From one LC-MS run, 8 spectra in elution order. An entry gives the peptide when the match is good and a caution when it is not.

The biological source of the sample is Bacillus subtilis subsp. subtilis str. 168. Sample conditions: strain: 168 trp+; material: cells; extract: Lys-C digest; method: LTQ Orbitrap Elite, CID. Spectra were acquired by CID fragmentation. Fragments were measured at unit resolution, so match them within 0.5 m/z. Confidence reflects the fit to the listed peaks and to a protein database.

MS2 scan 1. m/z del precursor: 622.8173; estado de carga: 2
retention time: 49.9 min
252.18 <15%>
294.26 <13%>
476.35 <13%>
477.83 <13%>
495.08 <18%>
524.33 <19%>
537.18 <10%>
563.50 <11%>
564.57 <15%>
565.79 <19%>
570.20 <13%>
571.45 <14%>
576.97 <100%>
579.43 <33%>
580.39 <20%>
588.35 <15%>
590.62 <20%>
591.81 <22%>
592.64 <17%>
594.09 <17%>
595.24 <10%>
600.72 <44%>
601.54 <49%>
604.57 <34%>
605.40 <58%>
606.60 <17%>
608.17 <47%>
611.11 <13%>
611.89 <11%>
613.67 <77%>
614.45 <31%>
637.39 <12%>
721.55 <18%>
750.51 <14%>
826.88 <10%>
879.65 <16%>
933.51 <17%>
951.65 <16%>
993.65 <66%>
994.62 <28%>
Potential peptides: {"(+57.02)-GHNEIITEFK": "more likely than not", "GH(+57.02)NEIITEFK": "less likely"}
Positional isomers that this scan does not fully resolve.
Annotated peaks, assuming the first: 613.67 = p-H2O^2; 993.65 = y8; 608.17 = b5; 994.62 = y8+i; 524.33 = y4; 565.79 = y9^2; 721.55 = b6; 495.08 = b4; 933.51 = b8-H2O; 951.65 = b8; 879.65 = y7; 252.18 = b2; 750.51 = y6; 294.26 = y2; 637.39 = y5

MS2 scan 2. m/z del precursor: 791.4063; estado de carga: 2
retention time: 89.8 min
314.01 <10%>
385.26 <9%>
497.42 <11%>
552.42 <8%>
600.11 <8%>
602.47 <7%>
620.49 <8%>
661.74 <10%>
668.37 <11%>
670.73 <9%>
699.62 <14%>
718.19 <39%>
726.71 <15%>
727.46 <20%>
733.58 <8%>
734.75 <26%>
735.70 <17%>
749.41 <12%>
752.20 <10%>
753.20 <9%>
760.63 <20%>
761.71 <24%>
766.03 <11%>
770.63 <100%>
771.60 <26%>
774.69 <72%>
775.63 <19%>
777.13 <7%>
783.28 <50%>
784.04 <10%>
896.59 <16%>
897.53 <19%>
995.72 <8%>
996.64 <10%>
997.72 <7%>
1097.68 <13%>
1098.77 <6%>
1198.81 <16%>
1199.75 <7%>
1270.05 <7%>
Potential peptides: {"(+43.01)-AAGAATTVYMEVARK": "highly likely"}
Intensity explained: 27%
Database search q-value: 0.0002
Annotated peaks: 783.28 = p-NH3^2; 718.19 = b14^2; 734.75 = y14^2; 896.59 = y7; 668.37 = b8-H2O; 314.01 = b4; 670.73 = y12^2; 385.26 = b5; 733.58 = y6; 995.72 = y8; 602.47 = y5

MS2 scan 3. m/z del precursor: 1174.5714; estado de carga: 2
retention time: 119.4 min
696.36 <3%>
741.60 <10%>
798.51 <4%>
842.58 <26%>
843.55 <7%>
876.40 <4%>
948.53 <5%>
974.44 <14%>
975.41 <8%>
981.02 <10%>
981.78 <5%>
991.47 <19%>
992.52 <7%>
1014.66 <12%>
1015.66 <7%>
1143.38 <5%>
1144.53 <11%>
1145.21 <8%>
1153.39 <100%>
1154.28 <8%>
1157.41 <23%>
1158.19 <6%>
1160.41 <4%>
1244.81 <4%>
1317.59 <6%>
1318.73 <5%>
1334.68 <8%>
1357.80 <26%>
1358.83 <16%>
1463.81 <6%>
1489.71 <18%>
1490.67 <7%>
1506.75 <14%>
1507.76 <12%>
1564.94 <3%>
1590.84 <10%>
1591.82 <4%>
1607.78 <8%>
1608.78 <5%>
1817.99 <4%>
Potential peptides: {"(+43.01)-NTENRAFDLTEGDTPIAEALK": "more likely than not"}
Annotated peaks: 842.58 = y8; 1357.80 = y13; 991.47 = b8; 1489.71 = b13-NH3; 1358.83 = y13+i; 974.44 = b8-NH3; 1506.75 = b13; 1507.76 = b13+i; 1014.66 = y10; 981.02 = y18^2; 741.60 = y7; 1590.84 = b14-NH3; 1334.68 = b11; 1607.78 = b14; 975.41 = b8-NH3+i; 1490.67 = b13-NH3+i; 843.55 = y8+i; 992.52 = b8+i; 1015.66 = y10+i; 1317.59 = b11-NH3; 1318.73 = b11-NH3+i; 1608.78 = b14+i; 1591.82 = b14-NH3+i; 876.40 = b7; 1817.99 = b16; 1244.81 = y12; 696.36 = b12^2

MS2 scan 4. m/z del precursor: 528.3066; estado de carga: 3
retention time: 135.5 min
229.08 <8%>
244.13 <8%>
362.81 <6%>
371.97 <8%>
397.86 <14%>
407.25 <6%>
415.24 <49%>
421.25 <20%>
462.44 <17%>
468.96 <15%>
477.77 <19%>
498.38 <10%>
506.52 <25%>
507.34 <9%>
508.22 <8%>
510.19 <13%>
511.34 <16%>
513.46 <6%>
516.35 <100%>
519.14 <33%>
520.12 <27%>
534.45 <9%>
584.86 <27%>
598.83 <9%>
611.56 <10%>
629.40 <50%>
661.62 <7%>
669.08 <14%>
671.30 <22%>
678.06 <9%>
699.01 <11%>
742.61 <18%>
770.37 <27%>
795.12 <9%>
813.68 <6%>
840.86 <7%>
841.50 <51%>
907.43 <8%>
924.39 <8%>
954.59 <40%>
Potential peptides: {"LDEEALVAILTK(+43.01)PK": "highly likely"}
Intensity explained: 70%
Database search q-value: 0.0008
Annotated peaks: 516.35 = y4; 841.50 = b8; 629.40 = y5; 415.24 = y3; 954.59 = b9; 770.37 = b7; 584.86 = b11^2; 671.30 = b6; 421.25 = b8^2; 477.77 = b9^2; 742.61 = y6; 468.96 = b9-H2O^2; 669.08 = y12-H2O^2; 498.38 = y4-H2O; 534.45 = b10^2; 678.06 = y12^2; 244.13 = y2; 229.08 = b2; 371.97 = y6^2; 661.62 = b12-H2O^2; 407.25 = y7^2; 813.68 = y7; 513.46 = y9^2

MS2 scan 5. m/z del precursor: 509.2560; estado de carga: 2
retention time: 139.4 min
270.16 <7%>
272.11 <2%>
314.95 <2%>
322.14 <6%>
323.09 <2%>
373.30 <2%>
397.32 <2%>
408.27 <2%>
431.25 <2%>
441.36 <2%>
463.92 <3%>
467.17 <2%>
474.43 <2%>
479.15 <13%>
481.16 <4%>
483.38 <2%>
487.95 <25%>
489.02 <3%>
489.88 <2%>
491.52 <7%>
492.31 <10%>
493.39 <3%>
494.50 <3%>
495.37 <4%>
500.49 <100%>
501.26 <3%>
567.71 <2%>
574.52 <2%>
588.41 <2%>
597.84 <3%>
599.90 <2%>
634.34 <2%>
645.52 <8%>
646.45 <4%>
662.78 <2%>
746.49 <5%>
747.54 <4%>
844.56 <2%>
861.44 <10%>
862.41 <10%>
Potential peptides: {"(+43.01)-IDTGFFFK": "highly likely"}
Intensity explained: 49%
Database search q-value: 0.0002
Annotated peaks: 500.49 = p-H2O^2; 861.44 = y7; 645.52 = y5; 746.49 = y6; 646.45 = y5+i; 373.30 = b3; 272.11 = b2; 441.36 = y3

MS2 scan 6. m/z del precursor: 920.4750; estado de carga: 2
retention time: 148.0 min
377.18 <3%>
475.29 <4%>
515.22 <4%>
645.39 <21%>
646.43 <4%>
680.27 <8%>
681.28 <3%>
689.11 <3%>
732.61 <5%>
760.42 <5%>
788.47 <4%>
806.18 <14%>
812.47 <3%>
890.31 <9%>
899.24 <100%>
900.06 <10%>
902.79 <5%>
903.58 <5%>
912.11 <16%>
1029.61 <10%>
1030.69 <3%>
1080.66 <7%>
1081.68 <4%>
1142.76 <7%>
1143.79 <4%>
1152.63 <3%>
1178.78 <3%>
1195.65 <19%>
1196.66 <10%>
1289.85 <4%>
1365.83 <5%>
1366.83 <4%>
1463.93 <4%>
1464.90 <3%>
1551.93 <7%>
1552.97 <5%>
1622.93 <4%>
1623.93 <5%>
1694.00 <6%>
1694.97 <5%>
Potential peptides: {"(+43.01)-WFSSFILRDGLGEAAK": "highly likely"}
Intensity explained: 52%
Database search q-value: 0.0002
Annotated peaks: 645.39 = y7; 1195.65 = b9; 806.18 = y15^2; 1029.61 = y10; 1196.66 = b9+i; 680.27 = b5-H2O or y13-H2O^2; 1551.93 = b13; 1142.76 = y11; 1080.66 = b8; 1694.00 = b15; 1365.83 = b11; 1552.97 = b13+i; 760.42 = y8; 732.61 = y14^2; 1694.97 = b15+i; 1366.83 = b11+i; 475.29 = y5; 1463.93 = y14; 1622.93 = b14; 646.43 = y7+i; 1081.68 = b8+i; 1143.79 = y11+i; 1289.85 = y12; 1464.90 = y14+i; 1178.78 = b9-NH3; 689.11 = y13^2; 1030.69 = y10+i; 377.18 = b2

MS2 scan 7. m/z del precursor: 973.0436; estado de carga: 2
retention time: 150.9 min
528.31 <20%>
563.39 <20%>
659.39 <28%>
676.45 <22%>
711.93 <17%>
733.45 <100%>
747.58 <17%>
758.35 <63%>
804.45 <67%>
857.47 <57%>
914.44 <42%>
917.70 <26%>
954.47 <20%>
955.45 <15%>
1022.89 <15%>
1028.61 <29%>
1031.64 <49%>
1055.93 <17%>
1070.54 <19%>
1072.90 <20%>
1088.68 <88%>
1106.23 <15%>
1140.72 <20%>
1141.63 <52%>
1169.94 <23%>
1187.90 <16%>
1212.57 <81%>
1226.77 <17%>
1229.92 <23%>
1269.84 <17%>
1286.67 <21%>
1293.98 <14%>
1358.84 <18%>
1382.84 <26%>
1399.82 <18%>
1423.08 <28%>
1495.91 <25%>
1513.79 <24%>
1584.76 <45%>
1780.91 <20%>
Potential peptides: {"(+43.01)-SQSSIIVVGGGLAGLMATIK": "highly likely"}
Intensity explained: 80%
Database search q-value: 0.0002
Annotated peaks: 733.45 = y7; 1088.68 = y12; 1212.57 = b13; 804.45 = y8; 758.35 = b7; 857.47 = b8; 1141.63 = b12; 1031.64 = y11; 1584.76 = b17; 914.44 = b9; 1028.61 = b11; 659.39 = b6; 917.70 = y9; 1382.84 = b15; 1495.91 = y16-NH3 or b16-H2O; 1513.79 = b16; 676.45 = y6; 1286.67 = y14; 528.31 = b5-H2O; 1780.91 = b19-H2O; 563.39 = y5; 954.47 = b10-NH3; 1070.54 = y12-H2O; 1399.82 = y15; 1269.84 = b14 or y14-NH3; 1187.90 = y13; 955.45 = b10-NH3+i

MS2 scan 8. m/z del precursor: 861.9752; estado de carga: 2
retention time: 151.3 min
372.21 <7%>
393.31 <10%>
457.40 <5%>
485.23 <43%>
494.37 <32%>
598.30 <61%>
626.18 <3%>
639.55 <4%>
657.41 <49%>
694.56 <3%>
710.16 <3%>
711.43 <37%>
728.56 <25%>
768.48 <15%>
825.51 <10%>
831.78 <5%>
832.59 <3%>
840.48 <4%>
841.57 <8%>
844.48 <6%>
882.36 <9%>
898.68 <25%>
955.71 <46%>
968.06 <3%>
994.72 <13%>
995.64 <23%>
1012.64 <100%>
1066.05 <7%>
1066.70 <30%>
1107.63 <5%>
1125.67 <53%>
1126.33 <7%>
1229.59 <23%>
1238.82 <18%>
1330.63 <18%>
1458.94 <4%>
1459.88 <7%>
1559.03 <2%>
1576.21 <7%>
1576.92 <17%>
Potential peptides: {"(+43.01)-VDNLIIGGGLAYTFVK": "highly likely"}
Intensity explained: 92%
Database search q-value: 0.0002
Annotated peaks: 1012.64 = y10; 598.30 = b5; 1125.67 = y11; 657.41 = y5; 955.71 = y9; 485.23 = b4; 711.43 = b6; 494.37 = y4; 1066.70 = b11; 898.68 = y8; 728.56 = y6; 1229.59 = b12; 995.64 = b10; 1330.63 = b13; 1238.82 = y12; 1576.92 = b15; 768.48 = b7; 825.51 = b8; 393.31 = y3; 882.36 = b9; 841.57 = y7; 372.21 = b3; 1459.88 = b14-H2O; 1107.63 = y11-H2O; 457.40 = a4; 639.55 = y5-H2O; 694.56 = b6-NH3; 1559.03 = b15-H2O